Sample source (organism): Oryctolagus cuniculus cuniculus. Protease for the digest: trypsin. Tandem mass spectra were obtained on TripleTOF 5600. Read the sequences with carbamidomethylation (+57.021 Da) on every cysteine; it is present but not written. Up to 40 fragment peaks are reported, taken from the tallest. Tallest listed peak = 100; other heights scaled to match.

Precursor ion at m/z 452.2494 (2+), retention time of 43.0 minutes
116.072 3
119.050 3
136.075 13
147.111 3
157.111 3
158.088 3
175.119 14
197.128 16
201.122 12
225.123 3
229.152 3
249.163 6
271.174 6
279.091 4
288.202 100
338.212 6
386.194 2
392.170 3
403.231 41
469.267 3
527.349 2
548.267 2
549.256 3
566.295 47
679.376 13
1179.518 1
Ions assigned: 175.119 y1, 288.202 y2, 403.231 y3, 566.295 y4, 679.376 y5, 225.123 b2, 271.174 y2-NH3, 197.128 a2, 136.075 imm. Y
Leading candidate: [Gln->pyro-Glu]-QLLYDIR - 95%; alternatively [Gln->pyro-Glu]-QLLYDLR - 5%
Leucine and isoleucine cannot be told apart here.
Mods: cyclisation to pyroglutamate on the N-terminus; Formula: C42H66N10O12; Mass error: -2.1 ppm; Share of listed intensity explained: 81%; Precursor neutral mass: 902.484 Da; Order not shown by the fragments: Q1-L2